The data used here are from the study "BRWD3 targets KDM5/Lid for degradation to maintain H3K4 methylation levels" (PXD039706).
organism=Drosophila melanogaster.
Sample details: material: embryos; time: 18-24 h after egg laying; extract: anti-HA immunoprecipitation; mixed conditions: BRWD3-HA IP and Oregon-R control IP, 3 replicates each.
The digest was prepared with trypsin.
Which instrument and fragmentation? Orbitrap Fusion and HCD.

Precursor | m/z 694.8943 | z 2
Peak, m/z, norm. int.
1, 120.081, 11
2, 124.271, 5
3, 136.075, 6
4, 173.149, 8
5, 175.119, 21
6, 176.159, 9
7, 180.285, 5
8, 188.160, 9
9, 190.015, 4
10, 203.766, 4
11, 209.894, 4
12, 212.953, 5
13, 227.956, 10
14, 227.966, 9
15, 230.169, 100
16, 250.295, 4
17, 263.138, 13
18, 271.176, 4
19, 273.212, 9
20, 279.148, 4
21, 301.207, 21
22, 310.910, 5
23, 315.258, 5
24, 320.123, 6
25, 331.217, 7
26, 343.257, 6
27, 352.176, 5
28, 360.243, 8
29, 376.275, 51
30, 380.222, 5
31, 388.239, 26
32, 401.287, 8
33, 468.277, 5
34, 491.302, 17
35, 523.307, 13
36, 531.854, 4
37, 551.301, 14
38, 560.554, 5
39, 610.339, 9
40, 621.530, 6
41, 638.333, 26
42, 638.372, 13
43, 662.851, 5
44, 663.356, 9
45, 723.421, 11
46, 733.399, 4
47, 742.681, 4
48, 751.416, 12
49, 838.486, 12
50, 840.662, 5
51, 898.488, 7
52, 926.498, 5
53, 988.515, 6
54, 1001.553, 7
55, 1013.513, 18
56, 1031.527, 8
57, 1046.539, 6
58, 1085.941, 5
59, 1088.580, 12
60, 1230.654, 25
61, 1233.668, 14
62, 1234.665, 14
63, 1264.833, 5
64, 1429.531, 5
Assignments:
376.275	y1 +K(+229.16)
491.302	y2 +D
638.372	y3 +F
838.486	y5 +SI
1001.553	y6 +Y
1088.580	y7 +S
301.207	b1 +(+229.16)-A
388.239	b2 +S
551.301	b3 +Y
638.333	b4 +S
751.416	b5 +I
898.488	b6 +F
1013.513	b7 +D
273.212	a1
360.243	a2
523.307	a3
610.339	a4
723.421	a5
120.081	F immonium
136.075	Y immonium
230.169	whole tag
Rank 1: (+229.16)-ASYSIFDK(+229.16)
Est. probability: 0.99
Modified residues: a TMT 6/10/11-plex tag on the N-terminus and a TMT 6/10/11-plex tag on K8 | Error: -0.9 ppm | Intensity explained: 57% | Bonds covered: 7 of 7 | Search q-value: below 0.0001 | Precursor neutral mass: 1387.774 Da | Residues the ladder does not order: none